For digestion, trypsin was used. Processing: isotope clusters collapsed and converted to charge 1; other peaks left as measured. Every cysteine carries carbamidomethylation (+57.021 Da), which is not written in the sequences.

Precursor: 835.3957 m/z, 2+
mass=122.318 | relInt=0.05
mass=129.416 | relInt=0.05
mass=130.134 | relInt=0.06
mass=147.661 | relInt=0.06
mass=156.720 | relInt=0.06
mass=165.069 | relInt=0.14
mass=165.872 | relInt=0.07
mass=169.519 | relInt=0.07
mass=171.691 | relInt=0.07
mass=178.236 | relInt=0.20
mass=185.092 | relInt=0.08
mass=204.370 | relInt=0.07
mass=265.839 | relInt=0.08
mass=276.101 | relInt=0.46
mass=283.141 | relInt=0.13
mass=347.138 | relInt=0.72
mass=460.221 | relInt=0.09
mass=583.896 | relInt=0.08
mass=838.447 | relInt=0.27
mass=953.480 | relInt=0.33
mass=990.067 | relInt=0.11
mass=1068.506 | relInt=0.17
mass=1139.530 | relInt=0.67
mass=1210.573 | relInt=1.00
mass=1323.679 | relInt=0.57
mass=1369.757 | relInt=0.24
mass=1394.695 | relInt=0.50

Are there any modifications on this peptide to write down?
Yes, the peptide carries oxidation on M1.

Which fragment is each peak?
* 838.447 = y7
* 953.480 = y8
* 1068.506 = y9
* 1139.530 = y10
* 1210.573 = y11
* 1323.679 = y12
* 1394.695 = y13
* 276.101 = b2
* 347.138 = b3
* 460.221 = b4
* 283.141 = b3-64

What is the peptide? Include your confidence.
#1 M[Oxidation]QAIAADDFSTSLQR [near certain]